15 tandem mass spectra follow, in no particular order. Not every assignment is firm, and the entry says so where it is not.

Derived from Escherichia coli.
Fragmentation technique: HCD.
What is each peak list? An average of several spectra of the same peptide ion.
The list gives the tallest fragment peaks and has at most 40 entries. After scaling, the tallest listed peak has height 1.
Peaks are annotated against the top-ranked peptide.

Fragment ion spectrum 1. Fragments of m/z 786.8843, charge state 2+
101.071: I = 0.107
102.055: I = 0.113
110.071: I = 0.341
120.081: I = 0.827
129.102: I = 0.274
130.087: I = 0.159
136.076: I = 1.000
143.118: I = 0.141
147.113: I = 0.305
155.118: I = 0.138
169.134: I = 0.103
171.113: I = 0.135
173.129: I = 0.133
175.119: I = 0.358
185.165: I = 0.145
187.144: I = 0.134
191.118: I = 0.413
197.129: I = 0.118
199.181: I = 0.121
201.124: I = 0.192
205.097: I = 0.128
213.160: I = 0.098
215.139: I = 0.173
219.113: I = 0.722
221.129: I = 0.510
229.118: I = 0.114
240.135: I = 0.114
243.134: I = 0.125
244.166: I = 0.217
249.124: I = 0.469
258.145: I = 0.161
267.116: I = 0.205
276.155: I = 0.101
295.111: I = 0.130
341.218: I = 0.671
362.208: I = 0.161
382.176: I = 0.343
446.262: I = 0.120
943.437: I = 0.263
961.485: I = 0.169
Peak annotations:
  147.113 y1
  276.155 y2
  446.262 y4
  961.485 y9
  219.113 b2
  382.176 b3
  129.102 y1-H2O
  130.087 y1-NH3
  258.145 y2-H2O
  191.118 a2
  143.118 int(AV-CO)
  171.113 int(AV)
  173.129 int(SI-CO)
  201.124 int(SI)
  215.139 int(IE-CO)
  229.118 int(VE)
  243.134 int(IE)
  267.116 int(YM-CO)
  295.111 int(YM)
  102.055 immonium E
  120.081 immonium F
  136.076 immonium Y
Candidate peptides:
1) AFYMVGSIEEAVEK 0.90
Calculated monoisotopic mass: 1571.7541 Da
Explained intensity: 59%
Order not shown by the fragments: A1-F2, M4-V5, G6-E10, A11-V12

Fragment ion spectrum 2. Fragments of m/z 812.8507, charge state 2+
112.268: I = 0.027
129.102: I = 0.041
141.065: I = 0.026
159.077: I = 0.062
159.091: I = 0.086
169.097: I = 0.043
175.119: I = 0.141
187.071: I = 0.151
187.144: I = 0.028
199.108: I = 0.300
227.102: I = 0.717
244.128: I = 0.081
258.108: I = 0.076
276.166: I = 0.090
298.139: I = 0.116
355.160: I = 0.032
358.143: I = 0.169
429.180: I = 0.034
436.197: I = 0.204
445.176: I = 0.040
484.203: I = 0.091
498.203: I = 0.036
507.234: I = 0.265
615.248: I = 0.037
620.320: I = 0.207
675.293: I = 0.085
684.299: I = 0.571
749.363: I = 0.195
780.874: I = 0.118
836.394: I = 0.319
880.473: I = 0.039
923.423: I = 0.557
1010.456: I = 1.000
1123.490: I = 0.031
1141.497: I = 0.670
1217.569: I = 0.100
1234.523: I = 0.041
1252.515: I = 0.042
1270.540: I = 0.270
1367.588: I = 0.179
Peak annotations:
  175.119 y1
  276.166 y2
  436.197 y3
  507.234 y4
  620.320 y5
  749.363 y6
  836.394 y7
  923.423 y8
  1010.456 y9
  1141.497 y10
  1270.540 y11
  1367.588 y12
  684.299 y12²⁺
  187.071 b2
  258.108 b3
  355.160 b4
  484.203 b5
  615.248 b6
  1123.490 y10-H2O
  675.293 y12-H2O²⁺
  159.077 a2
  169.097 int(AP)
  199.108 int(PE-CO)
  227.102 int(PE)
  298.139 int(APE)
  358.143 int(PEM)
  429.180 int(APEM)
  445.176 int(PEMS)
Candidate peptides:
1) ADAPEMSSSELAC[+57.0215]TR 0.99
Calculated monoisotopic mass: 1623.6869 Da
Explained intensity: 91%
Order not shown by the fragments: A1-D2

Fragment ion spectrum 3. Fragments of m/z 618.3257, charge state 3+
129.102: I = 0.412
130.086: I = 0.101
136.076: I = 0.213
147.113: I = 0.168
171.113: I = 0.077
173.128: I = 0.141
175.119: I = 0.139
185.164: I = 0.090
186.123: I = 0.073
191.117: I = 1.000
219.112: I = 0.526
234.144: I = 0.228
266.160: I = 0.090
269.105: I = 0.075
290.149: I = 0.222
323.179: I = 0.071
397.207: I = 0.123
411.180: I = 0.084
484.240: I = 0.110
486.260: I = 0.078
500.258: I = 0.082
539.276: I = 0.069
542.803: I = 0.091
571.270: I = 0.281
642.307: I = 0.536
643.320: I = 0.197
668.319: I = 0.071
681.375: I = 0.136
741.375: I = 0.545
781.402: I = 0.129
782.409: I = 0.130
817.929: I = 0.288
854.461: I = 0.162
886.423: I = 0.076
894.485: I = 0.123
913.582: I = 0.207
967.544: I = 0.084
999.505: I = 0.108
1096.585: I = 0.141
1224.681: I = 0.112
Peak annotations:
  147.113 y1
  234.144 y2
  397.207 y3
  484.240 y4
  571.270 y5
  642.307 y6
  741.375 y7
  854.461 y8
  967.544 y9
  1096.585 y10
  1224.681 y11
  681.375 y12²⁺
  782.409 y14²⁺
  817.929 y15²⁺
  219.112 b2
  290.149 b3
  886.423 b8
  999.505 b9
  500.258 b9²⁺
  129.102 y1-H2O
  130.086 y1-NH3
  191.117 a2
  171.113 int(VA)
  266.160 int(HK)
  269.105 int(MH)
  411.180 int(AAMH)
  136.076 immonium Y
  643.320 y6 13C
Candidate peptides:
1) AFAAMHKELIVASSYSK 0.99
Calculated monoisotopic mass: 1851.9553 Da
Explained intensity: 83%
Order not shown by the fragments: A1-F2, A4-M5

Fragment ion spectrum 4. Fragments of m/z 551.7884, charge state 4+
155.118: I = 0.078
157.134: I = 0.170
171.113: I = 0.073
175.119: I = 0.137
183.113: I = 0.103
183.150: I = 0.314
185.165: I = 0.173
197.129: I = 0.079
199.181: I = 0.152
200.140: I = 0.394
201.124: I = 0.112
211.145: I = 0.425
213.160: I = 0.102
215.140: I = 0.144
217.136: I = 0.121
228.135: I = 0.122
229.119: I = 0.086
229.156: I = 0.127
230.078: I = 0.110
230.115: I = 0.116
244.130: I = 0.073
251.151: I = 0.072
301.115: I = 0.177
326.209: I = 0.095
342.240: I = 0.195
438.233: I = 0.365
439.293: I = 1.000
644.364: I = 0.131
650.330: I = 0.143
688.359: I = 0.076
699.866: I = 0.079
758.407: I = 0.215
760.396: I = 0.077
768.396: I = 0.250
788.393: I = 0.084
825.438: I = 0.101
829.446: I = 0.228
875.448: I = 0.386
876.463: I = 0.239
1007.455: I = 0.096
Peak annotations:
  644.364 y5
  758.407 y6
  829.446 y7
  699.866 y12²⁺
  768.396 y13²⁺
  650.330 y17³⁺
  688.359 b13²⁺
Candidate peptides:
1) AAIDNAIHQAQELANGFHRK 0.90
Calculated monoisotopic mass: 2203.1246 Da
Explained intensity: 16%
Order not shown by the fragments: A1-I3, D4-I7, Q9-L13, G16-K20

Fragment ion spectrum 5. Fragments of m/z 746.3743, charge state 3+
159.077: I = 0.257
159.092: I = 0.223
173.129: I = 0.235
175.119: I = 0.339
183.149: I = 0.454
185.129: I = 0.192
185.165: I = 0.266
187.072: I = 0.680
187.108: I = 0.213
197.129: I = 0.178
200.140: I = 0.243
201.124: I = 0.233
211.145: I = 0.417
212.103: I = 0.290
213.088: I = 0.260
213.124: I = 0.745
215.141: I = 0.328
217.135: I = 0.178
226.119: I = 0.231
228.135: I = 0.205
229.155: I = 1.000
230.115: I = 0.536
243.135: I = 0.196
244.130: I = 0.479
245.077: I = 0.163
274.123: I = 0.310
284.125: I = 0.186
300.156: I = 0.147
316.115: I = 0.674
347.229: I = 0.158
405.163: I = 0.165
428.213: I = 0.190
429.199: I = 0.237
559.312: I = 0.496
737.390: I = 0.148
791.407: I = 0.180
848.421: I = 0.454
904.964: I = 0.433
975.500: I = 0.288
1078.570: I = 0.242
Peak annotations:
  347.229 y3
  559.312 y5
  791.407 y13²⁺
  848.421 y14²⁺
  904.964 y15²⁺
  187.072 b2
  316.115 b3
  429.199 b4
  229.155 y2-NH3
  159.077 a2
  159.092 immonium W
Candidate peptides:
1) ADELLNDLDKLDHWPDTVK 0.90
Calculated monoisotopic mass: 2236.1012 Da
Explained intensity: 37%
Order not shown by the fragments: A1-D2, D7-W14, P15-D16, T17-K19

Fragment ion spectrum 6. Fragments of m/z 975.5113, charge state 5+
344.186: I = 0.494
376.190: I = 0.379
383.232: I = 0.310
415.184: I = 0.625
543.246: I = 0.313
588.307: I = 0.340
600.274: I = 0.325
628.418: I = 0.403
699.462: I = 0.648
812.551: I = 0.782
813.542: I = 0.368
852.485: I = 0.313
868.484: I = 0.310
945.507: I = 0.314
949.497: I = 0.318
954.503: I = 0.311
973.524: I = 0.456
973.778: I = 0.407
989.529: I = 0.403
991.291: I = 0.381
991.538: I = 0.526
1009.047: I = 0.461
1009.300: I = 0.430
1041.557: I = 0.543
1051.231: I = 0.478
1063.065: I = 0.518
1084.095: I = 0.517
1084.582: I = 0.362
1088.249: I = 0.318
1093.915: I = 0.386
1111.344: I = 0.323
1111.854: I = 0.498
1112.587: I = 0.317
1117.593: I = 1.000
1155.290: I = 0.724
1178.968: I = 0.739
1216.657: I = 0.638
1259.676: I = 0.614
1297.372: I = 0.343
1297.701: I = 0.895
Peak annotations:
  628.418 y6
  699.462 y7
  812.551 y8
  1051.231 y27³⁺
  1093.915 y28³⁺
  1117.593 y29³⁺
  1155.290 y30³⁺
  1178.968 y31³⁺
  1216.657 y32³⁺
  1259.676 y33³⁺
  1297.372 y34³⁺
  415.184 b4
  543.246 b5
  600.274 b6
  813.542 y8 13C
  1297.701 y34³⁺ 13C
Candidate peptides:
1) ADVEQGLEAALELALAQWQYHEELWVRGNDAAKEQVLAAIGLVR 0.90
Calculated monoisotopic mass: 4872.5199 Da
Explained intensity: 49%
Order not shown by the fragments: A1-E4, L7-A10, W18-V36, A39-R44

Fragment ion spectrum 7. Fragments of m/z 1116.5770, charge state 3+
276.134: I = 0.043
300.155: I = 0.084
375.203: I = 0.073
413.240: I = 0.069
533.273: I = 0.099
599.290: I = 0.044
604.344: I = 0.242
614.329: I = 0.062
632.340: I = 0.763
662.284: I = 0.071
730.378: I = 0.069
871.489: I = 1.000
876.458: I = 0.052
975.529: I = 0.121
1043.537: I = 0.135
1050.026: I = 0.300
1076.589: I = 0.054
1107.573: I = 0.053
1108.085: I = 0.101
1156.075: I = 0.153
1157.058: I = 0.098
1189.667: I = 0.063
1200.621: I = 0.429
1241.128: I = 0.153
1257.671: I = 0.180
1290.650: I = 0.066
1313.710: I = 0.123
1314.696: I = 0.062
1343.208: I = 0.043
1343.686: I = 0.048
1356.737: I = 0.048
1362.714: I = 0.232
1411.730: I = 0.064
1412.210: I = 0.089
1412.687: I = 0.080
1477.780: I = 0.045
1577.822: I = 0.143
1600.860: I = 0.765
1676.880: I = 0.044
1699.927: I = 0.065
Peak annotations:
  599.290 y11²⁺
  730.378 y13²⁺
  1050.026 y19²⁺
  1107.573 y20²⁺
  1156.075 y21²⁺
  1241.128 y23²⁺
  1290.650 y24²⁺
  1411.730 y26²⁺
  300.155 b3
  413.240 b4
  1313.710 b24²⁺
  1108.085 y20²⁺ 13C
  1412.210 y26²⁺ 13C
Candidate peptides:
1) AIDLLNQVGIPDPASRLDVYPHQLSGGMSQR 0.90
Calculated monoisotopic mass: 3346.7092 Da
Explained intensity: 21%
Order not shown by the fragments: A1-D3, N6-Q7, G9-I10, P13-D18, V19-Y20, P21-L24, S25-R31

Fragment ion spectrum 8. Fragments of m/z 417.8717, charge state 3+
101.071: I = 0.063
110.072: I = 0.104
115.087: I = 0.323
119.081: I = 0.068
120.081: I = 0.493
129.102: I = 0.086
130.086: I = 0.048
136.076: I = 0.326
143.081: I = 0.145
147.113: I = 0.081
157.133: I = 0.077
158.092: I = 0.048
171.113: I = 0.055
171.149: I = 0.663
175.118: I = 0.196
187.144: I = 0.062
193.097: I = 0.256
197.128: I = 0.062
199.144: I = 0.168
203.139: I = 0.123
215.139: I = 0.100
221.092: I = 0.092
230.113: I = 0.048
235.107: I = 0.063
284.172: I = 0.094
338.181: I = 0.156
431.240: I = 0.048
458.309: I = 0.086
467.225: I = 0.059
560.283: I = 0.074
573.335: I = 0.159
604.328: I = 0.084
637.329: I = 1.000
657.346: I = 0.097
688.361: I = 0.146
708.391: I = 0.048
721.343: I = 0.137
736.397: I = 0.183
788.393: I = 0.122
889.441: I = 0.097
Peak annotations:
  147.113 y1
  284.172 y2
  431.240 y3
  560.283 y4
  788.393 y6
  889.441 y7
  143.081 b2
  129.102 y1-H2O
  130.086 y1-NH3
  115.087 a2
  110.072 immonium H
  120.081 immonium F
  136.076 immonium Y
Candidate peptides:
1) AAGYTN[+0.9840]IEFHK 0.99
Calculated monoisotopic mass: 1250.5932 Da
Explained intensity: 32%
Order not shown by the fragments: G3-Y4, N6-I7

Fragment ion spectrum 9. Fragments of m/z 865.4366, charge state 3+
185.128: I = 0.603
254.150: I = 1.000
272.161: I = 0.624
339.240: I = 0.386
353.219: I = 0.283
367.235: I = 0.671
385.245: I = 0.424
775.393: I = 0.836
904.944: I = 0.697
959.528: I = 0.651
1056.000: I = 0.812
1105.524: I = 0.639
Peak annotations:
  775.393 y7
  1056.000 y19²⁺
  1105.524 y20²⁺
  185.128 b2
  272.161 b3
  385.245 b4
  254.150 b3-H2O
  367.235 b4-H2O
Candidate peptides:
1) ALSIVTSDSPVYRETAEPGAMLMR 0.60

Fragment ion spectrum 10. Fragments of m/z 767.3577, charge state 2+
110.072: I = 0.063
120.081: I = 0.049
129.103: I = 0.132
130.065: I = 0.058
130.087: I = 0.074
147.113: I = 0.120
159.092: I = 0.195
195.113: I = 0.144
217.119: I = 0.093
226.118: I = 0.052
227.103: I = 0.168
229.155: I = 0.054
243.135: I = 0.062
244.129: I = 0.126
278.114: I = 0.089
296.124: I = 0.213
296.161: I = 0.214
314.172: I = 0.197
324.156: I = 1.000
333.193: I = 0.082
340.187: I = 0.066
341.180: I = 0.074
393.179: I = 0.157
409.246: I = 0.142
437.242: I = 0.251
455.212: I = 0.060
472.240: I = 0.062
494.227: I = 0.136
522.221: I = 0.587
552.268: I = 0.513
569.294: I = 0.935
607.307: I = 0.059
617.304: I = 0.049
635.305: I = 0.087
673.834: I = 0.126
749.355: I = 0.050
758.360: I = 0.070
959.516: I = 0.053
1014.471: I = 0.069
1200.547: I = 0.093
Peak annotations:
  147.113 y1
  333.193 y2
  959.516 y7
  129.103 y1-H2O
  130.087 y1-NH3
  758.360 precursor-H2O²⁺
  159.092 immonium W
Candidate peptides:
1) ADN[+0.9840]GSEGLRNWWK 0.85
Calculated monoisotopic mass: 1532.7008 Da
Explained intensity: 11%
Order not shown by the fragments: A1-E6, G7-W11

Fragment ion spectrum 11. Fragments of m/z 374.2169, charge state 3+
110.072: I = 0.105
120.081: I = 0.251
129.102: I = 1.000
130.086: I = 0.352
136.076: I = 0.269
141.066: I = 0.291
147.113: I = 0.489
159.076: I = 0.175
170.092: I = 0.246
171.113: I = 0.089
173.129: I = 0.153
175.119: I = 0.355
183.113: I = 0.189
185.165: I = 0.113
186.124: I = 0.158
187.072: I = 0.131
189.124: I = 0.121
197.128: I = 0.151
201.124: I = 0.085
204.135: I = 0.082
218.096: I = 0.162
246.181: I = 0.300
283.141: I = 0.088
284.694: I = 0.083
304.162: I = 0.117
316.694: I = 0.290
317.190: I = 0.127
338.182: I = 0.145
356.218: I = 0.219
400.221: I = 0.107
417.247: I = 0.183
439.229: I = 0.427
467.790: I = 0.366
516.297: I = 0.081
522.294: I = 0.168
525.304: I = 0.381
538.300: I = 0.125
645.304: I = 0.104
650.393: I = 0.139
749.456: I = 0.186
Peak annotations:
  147.113 y1
  246.181 y2
  522.294 y4
  650.393 y5
  749.456 y6
  467.790 y8²⁺
  525.304 y9²⁺
  187.072 b2
  129.102 y1-H2O
  130.086 y1-NH3
  316.694 y5-H2O²⁺
  516.297 y9-H2O²⁺
  159.076 a2
  400.221 int(DGKV)
  120.081 immonium F
  317.190 y5-H2O²⁺ 13C
Candidate peptides:
1) ADGKVKFEVK 0.99
Calculated monoisotopic mass: 1119.6288 Da
Explained intensity: 53%
Order not shown by the fragments: G3-K4, F7-E8

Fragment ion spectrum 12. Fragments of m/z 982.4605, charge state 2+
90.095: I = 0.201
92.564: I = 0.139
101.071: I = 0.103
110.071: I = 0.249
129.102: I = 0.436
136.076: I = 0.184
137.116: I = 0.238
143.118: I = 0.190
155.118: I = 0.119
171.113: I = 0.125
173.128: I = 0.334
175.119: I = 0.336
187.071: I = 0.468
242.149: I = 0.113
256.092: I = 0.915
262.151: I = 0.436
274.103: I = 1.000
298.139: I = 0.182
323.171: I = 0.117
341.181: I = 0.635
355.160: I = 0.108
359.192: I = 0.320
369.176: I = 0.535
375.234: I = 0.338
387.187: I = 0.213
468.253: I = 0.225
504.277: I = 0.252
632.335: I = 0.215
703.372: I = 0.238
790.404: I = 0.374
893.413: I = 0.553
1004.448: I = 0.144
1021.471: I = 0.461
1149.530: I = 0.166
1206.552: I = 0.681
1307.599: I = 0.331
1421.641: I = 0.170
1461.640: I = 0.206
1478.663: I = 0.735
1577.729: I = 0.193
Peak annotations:
  175.119 y1
  262.151 y2
  375.234 y3
  504.277 y4
  632.335 y5
  703.372 y6
  790.404 y7
  893.413 y8
  1021.471 y9
  1149.530 y10
  1206.552 y11
  1307.599 y12
  1421.641 y13
  1478.663 y14
  1577.729 y15
  187.071 b2
  274.103 b3
  387.187 b4
  1004.448 y9-NH3
  1461.640 y14-NH3
  256.092 b3-H2O
  369.176 b4-H2O
  359.192 a4
  101.071 immonium Q
Candidate peptides:
1) ADSIVGNTGQQCSAQEISR 0.99
Calculated monoisotopic mass: 1962.9065 Da
Explained intensity: 72%
Order not shown by the fragments: A1-D2

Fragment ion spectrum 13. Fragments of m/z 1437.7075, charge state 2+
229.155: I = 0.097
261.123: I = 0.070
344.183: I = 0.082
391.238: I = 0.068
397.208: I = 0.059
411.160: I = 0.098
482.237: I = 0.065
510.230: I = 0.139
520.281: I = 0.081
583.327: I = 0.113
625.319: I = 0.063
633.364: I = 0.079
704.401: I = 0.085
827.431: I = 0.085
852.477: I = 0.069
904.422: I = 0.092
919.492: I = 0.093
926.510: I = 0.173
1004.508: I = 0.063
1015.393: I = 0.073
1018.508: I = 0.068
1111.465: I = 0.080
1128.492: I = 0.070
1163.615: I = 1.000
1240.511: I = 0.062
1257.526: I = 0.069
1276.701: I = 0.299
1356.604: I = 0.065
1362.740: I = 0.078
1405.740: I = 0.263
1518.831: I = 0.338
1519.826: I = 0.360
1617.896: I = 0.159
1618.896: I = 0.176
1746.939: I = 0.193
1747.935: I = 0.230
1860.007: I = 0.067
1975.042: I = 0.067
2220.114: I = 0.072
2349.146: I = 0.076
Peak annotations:
  391.238 y3
  520.281 y4
  633.364 y5
  704.401 y6
  919.492 y8
  1163.615 y10
  1276.701 y11
  1405.740 y12
  1518.831 y13
  1617.896 y14
  1746.939 y15
  1860.007 y16
  1975.042 y17
  1015.393 b11
  1128.492 b12
  1257.526 b13
  1356.604 b14
  411.160 b6-NH3
  510.230 b7-NH3
  1111.465 b12-NH3
  1240.511 b13-NH3
  1519.826 y13 13C
  1618.896 y14 13C
  1747.935 y15 13C
Candidate peptides:
1) ANAGGGVEDEDIEVLELPFSQALEMIK 0.99
Calculated monoisotopic mass: 2873.4005 Da
Explained intensity: 76%
Order not shown by the fragments: A1-E10, P18-F19, S20-Q21, M25-K27

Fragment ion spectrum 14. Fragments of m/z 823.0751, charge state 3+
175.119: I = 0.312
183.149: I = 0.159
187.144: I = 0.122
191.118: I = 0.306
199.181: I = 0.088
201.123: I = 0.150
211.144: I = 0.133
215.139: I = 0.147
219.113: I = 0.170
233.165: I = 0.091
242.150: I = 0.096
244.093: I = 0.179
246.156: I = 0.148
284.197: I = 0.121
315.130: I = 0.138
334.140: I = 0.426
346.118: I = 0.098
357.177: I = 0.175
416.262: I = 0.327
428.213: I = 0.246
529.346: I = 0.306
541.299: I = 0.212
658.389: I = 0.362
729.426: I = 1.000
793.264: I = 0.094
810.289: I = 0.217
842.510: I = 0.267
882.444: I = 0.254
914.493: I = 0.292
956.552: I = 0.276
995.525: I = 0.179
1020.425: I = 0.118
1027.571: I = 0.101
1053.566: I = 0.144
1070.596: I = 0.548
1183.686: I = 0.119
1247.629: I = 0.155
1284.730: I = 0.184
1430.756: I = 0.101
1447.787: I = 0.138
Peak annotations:
  175.119 y1
  246.156 y2
  416.262 y4
  529.346 y5
  658.389 y6
  729.426 y7
  842.510 y8
  956.552 y9
  1070.596 y10
  1183.686 y11
  1284.730 y12
  1447.787 y13
  219.113 b2
  334.140 b3
  810.289 b7
  1020.425 b9
  1053.566 y10-NH3
  1430.756 y13-NH3
  793.264 b7-NH3
  191.118 a2
  183.149 int(PL-CO)
  187.144 int(TL-CO)
  211.144 int(PL)
  215.139 int(TL)
  242.150 int(GIA)
  284.197 int(LGI)
  346.118 int(C[+57.0215]AN)
  428.213 int(NLAE)
Candidate peptides:
1) AFDMC[+57.0215]ANPLYTLNNLAELGIAR 0.99
Calculated monoisotopic mass: 2466.2036 Da
Explained intensity: 77%
Order not shown by the fragments: A1-F2, M4-N7, P8-L9, G19-I20

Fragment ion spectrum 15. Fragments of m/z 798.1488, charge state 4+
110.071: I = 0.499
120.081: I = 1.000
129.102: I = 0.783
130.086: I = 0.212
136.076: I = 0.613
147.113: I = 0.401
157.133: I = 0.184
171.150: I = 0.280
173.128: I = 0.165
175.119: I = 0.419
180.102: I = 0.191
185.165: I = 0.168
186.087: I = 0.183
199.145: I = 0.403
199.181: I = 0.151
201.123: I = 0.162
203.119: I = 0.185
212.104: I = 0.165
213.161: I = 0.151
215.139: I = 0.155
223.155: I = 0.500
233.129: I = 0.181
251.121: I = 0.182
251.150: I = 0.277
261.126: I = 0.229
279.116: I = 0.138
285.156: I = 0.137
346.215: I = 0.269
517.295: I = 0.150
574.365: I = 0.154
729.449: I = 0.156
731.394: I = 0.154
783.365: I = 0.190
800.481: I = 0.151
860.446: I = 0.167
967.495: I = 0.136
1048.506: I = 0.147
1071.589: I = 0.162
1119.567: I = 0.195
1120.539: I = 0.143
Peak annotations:
  147.113 y1
  517.295 y5
  729.449 y7
  800.481 y8
  129.102 y1-H2O
  130.086 y1-NH3
  120.081 b3-H2O²⁺
  186.087 b4-NH3²⁺
  285.156 int(NLG)
  136.076 immonium Y
Candidate peptides:
1) AKGMNTAVGDEGGYAPNLGSN[+0.9840]AEALAVIAEAVK 0.20
2) AKGMNTAVGDEGGYAPN[+0.9840]LGSNAEALAVIAEAVK 0.20
3) AKGMN[+0.9840]TAVGDEGGYAPNLGSNAEALAVIAEAVK 0.20